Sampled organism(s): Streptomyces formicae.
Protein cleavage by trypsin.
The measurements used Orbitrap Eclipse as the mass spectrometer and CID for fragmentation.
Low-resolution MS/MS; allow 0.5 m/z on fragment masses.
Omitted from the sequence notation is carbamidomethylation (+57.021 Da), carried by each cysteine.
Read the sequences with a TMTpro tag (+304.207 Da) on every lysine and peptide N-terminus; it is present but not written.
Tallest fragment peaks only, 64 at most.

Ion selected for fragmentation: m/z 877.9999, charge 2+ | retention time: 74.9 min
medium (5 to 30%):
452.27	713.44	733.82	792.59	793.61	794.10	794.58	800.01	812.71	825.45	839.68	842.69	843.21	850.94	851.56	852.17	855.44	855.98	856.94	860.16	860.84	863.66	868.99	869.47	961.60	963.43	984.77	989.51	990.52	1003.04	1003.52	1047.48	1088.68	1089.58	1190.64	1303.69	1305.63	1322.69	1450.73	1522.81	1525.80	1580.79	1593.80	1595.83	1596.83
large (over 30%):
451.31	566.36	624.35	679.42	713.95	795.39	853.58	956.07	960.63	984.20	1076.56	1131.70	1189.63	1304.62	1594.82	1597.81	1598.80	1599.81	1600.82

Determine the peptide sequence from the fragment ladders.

The neutral mass calculated from the precursor m/z 877.9999 and charge 2+ is 1753.985 Da.

Beginning at water plus a proton (19.018), read the y ions from the C-terminus:
y1 451.31: +432.29 = K(+304.21)
y2 566.36: +115.05 = D
y3 679.42: +113.06 = L/I
y4 792.59: +113.17 = L/I
y5 863.66: +71.07 = A
y6 960.63: +96.97 = P
y8 1131.70: +171.07 = a gap (could be G + N, in either order)
y10 1303.69: +171.99 = a gap (could be A + T, or D + G, in either order)
From: last y ion; to: whole peptide (MH+); difference: 451.30 = F with the terminal +304.21

Starting from a proton (1.007), the b series reads from the N-terminus:
b1 452.27: +451.26 = F with the terminal +304.21
b3 624.35: +172.08 = a gap (could be A + T, or D + G, in either order)
b5 795.39: +171.04 = a gap (could be G + N, in either order)
b7 963.43: +168.04 = a gap (could be A + P, in either order)
b8 1076.56: +113.13 = L/I
b9 1189.63: +113.07 = L/I
b10 1304.62: +114.99 = D
From the last b ion to the whole peptide (MH+ - H2O): 432.36 = K(+304.21)

Putting the steps together: F[172.08][171.04]PALLDK. This is not a full sequence. Mass does not tell L from I, so L stands for either.

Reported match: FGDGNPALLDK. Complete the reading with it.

The gap of 172.08 is GD, calculated 172.048.
The gap of 171.04 is GN, calculated 171.064.
Calculated mass 1753.986 Da; observed 1753.985 Da.

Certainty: 0.99
Fragment matches: y1 451.31, b1 452.27, y2 566.36, b3 624.35, y3 679.42, y4 792.59, b5 795.39, y5 863.66, parent-18^2 868.99, y6 960.63, y6 13C 961.60, b7 963.43, b8 1076.56, y8 1131.70, b9 1189.63, b9 13C 1190.64, y10 1303.69, b10 1304.62, b10 13C 1305.63